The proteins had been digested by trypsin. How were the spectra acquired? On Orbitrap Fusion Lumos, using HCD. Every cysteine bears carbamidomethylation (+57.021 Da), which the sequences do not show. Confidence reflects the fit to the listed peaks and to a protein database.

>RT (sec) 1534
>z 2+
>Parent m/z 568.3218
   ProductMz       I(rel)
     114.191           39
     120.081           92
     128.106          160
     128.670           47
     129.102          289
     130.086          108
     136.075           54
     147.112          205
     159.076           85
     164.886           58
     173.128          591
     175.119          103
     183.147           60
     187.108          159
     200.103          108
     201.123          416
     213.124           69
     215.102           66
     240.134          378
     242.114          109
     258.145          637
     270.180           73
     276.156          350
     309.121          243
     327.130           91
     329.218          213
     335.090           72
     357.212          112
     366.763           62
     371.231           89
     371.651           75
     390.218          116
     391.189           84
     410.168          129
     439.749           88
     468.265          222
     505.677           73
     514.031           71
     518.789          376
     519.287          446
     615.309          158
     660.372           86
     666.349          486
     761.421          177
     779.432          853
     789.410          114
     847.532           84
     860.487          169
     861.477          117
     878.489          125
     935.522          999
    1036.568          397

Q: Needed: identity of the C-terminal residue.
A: Lysine, i.e. K.

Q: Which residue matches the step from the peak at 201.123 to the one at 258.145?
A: The residue mass of glycine (G) is 57.021, which matches the gap of 57.022.

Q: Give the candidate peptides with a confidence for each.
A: VTGVIFKDEK
Confidence: 99%

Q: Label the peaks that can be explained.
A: 147.112 = y1 | 276.156 = y2 | 391.189 = y3 | 666.349 = y5 | 779.432 = y6 | 390.218 = y6++ | 878.489 = y7 | 439.749 = y7++ | 935.522 = y8 | 468.265 = y8++ | 1036.568 = y9 | 518.789 = y9++ | 201.123 = b2 | 258.145 = b3 | 357.212 = b4 | 860.487 = b8 | 129.102 = y1-H2O | 130.086 = y1-NH3 | 761.421 = y6-H2O | 861.477 = y7-NH3 | 240.134 = b3-H2O | 173.128 = a2 | 329.218 = a4 | 159.076 = int TG | 270.180 = int GVI | 371.231 = int TGVI | 120.081 = immonium F | 519.287 = y9++ isotope

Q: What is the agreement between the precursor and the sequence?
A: The calculated m/z is 568.3215, so the error is +0.5 ppm.

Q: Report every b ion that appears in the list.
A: b2, b3, b4 and b8.

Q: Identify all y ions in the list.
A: y1, y2, y3, y5, y6, y7, y8 and y9.